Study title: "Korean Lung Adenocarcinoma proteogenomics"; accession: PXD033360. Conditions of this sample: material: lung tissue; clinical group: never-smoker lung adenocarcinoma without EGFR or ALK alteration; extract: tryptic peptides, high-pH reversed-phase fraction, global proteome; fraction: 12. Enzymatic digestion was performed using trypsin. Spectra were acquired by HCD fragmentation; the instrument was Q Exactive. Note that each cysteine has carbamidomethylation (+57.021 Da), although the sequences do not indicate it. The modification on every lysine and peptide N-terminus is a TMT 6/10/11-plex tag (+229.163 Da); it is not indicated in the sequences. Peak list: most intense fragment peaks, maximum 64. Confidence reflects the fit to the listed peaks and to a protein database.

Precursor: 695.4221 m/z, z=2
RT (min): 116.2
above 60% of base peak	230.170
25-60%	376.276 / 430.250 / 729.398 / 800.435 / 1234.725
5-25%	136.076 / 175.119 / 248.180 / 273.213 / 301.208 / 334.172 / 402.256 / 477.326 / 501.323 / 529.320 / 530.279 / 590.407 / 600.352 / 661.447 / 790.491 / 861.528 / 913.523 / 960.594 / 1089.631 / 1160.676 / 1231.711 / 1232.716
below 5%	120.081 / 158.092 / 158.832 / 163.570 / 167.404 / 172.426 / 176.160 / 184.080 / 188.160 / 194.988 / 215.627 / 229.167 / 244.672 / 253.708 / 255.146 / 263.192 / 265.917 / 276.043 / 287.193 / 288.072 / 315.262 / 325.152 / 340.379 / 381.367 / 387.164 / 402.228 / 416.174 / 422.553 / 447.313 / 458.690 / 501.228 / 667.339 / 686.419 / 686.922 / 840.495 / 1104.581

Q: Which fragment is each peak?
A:
230.170: whole tag
273.213: a1+
301.208: b1+
376.276: y1+
402.256: a2+
430.250: b2+
477.326: y2+
501.323: a3+
529.320: b3+
590.407: y3+
600.352: b4+
661.447: y4+
686.419: p-H2O++
686.922: p-H2O++ 13C
729.398: b5+
790.491: y5+
800.435: b6+
861.528: y6+
913.523: b7+
960.594: y7+
1089.631: y8+

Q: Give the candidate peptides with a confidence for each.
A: AEVAEALTK (firm)

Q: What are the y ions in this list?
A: y1, y2, y3, y4, y5, y6, y7 and y8.

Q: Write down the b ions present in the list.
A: b1, b2, b3, b4, b5, b6 and b7.

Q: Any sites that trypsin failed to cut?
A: Count: 0.

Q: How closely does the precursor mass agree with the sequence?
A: The calculated value is m/z 695.4213, and the resulting error is +1.1 ppm.